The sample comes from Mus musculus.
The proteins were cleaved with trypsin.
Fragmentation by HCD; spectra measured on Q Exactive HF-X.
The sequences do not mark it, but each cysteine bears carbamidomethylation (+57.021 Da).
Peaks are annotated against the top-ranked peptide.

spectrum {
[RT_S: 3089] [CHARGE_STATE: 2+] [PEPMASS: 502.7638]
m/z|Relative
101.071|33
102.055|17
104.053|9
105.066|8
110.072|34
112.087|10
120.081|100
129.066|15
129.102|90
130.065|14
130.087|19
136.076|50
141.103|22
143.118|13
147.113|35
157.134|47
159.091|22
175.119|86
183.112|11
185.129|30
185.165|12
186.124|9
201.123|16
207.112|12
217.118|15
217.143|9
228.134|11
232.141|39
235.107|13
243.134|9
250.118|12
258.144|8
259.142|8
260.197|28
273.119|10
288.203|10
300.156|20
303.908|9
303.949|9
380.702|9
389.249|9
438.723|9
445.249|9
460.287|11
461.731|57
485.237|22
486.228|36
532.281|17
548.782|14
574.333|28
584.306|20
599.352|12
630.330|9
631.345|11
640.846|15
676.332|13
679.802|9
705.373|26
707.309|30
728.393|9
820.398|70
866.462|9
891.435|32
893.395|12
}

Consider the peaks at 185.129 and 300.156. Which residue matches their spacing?
The gap amounts to 115.027; the matching residue is aspartate (D) at residue mass 115.027.

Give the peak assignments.
y1 175.119, y7 820.398, a2 157.134, y8 891.435, b2 185.129, y5 574.333, y6 705.373, b3 300.156, y4 460.287, y2 288.203, immonium R-17 112.087, y3 389.249, immonium M 104.053

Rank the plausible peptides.
1) LADMNATIR (secure)

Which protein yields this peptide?
Ferroportin (Slc40a1, Q9JHI9), residues 170 to 178.

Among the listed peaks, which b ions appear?
b2 and b3.

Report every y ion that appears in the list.
y1, y2, y3, y4, y5, y6, y7 and y8.

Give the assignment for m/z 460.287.
m/z 460.287 = y4; the last 4 residues (ATIR), charge 1+.